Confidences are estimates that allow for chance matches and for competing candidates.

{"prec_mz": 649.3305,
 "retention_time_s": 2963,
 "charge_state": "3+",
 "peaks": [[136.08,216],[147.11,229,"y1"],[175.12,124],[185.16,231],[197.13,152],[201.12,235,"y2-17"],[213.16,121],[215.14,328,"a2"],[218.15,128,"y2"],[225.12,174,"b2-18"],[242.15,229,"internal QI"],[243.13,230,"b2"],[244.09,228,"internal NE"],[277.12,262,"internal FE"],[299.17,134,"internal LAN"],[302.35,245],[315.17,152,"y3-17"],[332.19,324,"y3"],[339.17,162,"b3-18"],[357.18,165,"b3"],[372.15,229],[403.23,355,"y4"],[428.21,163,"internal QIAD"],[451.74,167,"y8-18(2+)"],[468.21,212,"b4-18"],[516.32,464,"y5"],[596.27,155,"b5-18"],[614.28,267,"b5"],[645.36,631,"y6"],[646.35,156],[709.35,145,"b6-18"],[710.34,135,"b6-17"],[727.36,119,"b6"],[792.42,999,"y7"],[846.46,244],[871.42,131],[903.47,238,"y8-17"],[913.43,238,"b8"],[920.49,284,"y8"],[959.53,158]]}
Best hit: ELNEQIADLQFELANAK [very likely]
Modified residues: none; Theoretical neutral mass: 1944.9793 Da; Backbone bonds with an ion: 13 of 16; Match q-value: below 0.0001; Observed mass: 1944.970 Da

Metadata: Sample from Giardia duodenalis assemblage B. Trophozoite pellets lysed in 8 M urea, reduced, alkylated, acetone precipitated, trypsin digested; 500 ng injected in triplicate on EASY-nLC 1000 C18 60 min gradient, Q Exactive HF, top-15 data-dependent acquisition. Recorded for this sample: strain: WBC6; material: trophozoites; genotype: wild type (untransfected); medium: modified TYI-S-33. Enzymatic digestion was performed using trypsin. Setup: Q Exactive HF, HCD.